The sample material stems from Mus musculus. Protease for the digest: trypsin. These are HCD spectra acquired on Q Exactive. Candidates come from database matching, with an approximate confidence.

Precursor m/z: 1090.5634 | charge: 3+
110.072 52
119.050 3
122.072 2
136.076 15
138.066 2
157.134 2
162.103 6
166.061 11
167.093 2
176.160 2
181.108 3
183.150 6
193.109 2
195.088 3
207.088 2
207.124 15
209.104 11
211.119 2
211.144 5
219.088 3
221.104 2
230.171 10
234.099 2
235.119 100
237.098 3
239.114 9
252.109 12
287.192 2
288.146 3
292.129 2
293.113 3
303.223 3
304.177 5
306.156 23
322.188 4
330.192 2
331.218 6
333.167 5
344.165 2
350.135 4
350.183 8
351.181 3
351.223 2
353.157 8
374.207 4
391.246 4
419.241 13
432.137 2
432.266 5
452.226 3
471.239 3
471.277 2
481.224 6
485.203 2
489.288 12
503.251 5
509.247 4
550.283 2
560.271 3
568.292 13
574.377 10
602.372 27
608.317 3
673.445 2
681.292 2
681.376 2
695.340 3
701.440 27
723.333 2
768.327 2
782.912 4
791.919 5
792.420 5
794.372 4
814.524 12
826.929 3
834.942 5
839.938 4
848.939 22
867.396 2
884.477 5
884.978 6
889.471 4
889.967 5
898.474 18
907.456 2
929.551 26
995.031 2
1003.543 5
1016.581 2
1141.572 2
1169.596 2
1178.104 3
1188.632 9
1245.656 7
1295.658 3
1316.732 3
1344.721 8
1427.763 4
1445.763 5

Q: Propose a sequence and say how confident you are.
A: (tmt)-TTGIVLDSGDGVTHNVPIYEGYALPHAIM - 99%

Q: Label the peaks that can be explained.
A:
| m/z | ion |
|---|---|
| 235.12 | int. PH |
| 110.07 | imm. H |
| 602.37 | b4 |
| 701.44 | b5 |
| 929.55 | b7 |
| 306.16 | int. PHA |
| 848.94 | b15²⁺ |
| 898.47 | b16²⁺ |
| 207.12 | int. PH-CO |
| 136.08 | imm. Y |
| 419.24 | int. ALPH |
| 568.29 | y5 |
| 489.29 | b3 |
| 252.11 | int. HN |
| 814.52 | b6 |
| 209.10 | int. HA |
| 230.17 | intact tag |
| 574.38 | a4 |
| 1188.63 | b10 |
| 239.11 | int. TH |
| 353.16 | int. THN |
| 1344.72 | b12 |
| 1245.66 | b11 |
| 331.22 | b1 |
| 183.15 | int. PI-CO |
| 792.42 | b14²⁺+i |
| 211.14 | int. PI |
| 1003.54 | b18²⁺ |
| 503.25 | int. PIYE |
| 791.92 | b14²⁺ |
| 1445.76 | b13 |
| 432.27 | b2 |
| 889.97 | b16-NH3²⁺ |
| 782.91 | b14-H2O²⁺ |
| 350.14 | int. YEG |
| 1427.76 | b13-H2O |
| 374.21 | int. PIY |
| 889.47 | b16-H2O²⁺ |
| 322.19 | int. HAI |
| 839.94 | b15-H2O²⁺ |
| 293.11 | int. YE |
| 303.22 | a1 |
| 471.24 | y4 |
| 560.27 | int. PIYEG |
| 181.11 | int. HA-CO |
| 1178.10 | b21²⁺ |
| 1316.73 | a12 |
| 452.23 | int. VTHN |
| 471.28 | b3-H2O |
| 995.03 | b18-NH3²⁺ |
| 292.13 | int. GYA |
| 1169.60 | b21-NH3²⁺ |
| 211.12 | int. TH-CO |
| 723.33 | int. PIYEGY |
| 1016.58 | b8 |
| 673.45 | a5 |
| 681.38 | y6 |
| 221.10 | int. TH-H2O |

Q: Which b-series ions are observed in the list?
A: b1, b2, b3, b4, b5, b6, b7, b8, b10, b11, b12, b13, b14, b15, b16, b18 and b21.

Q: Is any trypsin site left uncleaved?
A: No site was missed.